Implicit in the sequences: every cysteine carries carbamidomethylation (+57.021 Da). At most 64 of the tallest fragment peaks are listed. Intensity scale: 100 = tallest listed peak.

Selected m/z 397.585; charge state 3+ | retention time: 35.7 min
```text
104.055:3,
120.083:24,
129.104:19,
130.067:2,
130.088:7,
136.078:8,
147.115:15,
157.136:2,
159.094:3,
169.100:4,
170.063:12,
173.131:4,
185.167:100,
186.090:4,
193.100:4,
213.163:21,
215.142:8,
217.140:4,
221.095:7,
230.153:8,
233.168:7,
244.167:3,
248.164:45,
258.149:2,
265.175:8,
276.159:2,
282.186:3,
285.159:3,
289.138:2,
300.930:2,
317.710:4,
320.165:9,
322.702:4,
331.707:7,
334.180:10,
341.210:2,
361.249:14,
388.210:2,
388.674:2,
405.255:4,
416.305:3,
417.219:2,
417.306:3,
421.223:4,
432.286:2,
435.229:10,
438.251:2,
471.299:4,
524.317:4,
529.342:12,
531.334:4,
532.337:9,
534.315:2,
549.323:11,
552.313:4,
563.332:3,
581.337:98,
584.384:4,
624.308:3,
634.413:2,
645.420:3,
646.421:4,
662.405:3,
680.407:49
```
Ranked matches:
  RTYKIPALTK - 0.99
Bond coverage: 7 of 9
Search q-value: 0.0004
Protein: Aldehyde-alcohol dehydrogenase (adhE, A0AAW9JXB7)
Position in protein: 589-598
Taxon: Carnobacterium maltaromaticum
Residues whose order the peaks leave open: R1-Y3
Marked peaks: y1-H2O = 129.104 | y1-NH3 = 130.088 | imm(Y) = 136.078 | y1 = 147.115 | y2-H2O = 230.153 | y2 = 248.164 | y5++ = 265.175 | internal-IPA = 282.186 | b5-H2O++ = 322.702 | b5++ = 331.707 | y3 = 361.249 | internal-YKI = 405.255 | b3 = 421.223 | y4 = 432.286 | y5 = 529.342 | b4 = 549.323 | a5 = 634.413 | b5 = 662.405

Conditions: Experimental condition: material: bacterial cells; medium: meat simulation medium; time: exponential growth phase. Digestion was done with trypsin. The fragmentation method was HCD, and the measurements were made on Q Exactive HF-X.